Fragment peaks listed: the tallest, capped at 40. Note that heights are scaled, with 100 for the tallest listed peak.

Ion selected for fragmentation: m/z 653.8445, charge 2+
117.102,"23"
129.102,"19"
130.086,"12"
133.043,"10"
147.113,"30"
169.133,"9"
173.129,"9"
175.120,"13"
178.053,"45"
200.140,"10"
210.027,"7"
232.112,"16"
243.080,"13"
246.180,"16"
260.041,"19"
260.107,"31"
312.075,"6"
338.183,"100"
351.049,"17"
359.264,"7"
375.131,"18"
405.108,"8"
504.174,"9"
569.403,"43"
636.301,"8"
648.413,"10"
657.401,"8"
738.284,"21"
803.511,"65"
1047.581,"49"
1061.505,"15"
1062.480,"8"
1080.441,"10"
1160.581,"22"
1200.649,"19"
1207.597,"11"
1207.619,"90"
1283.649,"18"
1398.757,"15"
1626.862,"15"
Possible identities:
* VC(+57.02)DEPHPLLVK, probability 99%
Modifications: carbamidomethylation on C2 | Elemental formula: C58H95N15O17S | Matched intensity: 55% | Protein: Replication factor C subunit 2 (RFC2, P35250) | Taxon: Homo sapiens | Neutral mass: 1305.674 Da
Peak assignments: 1207.62 -> y10+; 803.51 -> y7+; 1047.58 -> y9+; 569.40 -> y5+; 260.11 -> b2+; 147.11 -> y1+; 1160.58 -> b10+; 738.28 -> b6+; 129.10 -> y1-H2O+; 375.13 -> b3+; 232.11 -> a2+; 246.18 -> y2+; 1061.51 -> b9+; 130.09 -> y1-NH3+; 133.04 -> immonium C(cam); 504.17 -> b4+; 405.11 -> int C(+57.02)DE; 359.26 -> y3+

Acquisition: The sample was prepared from Homo sapiens. Digested with trypsin. Acquisition was done on LTQ Orbitrap Elite. Peaks come from MaxQuant's processed lists, in which most multiply charged fragments are given as 1+.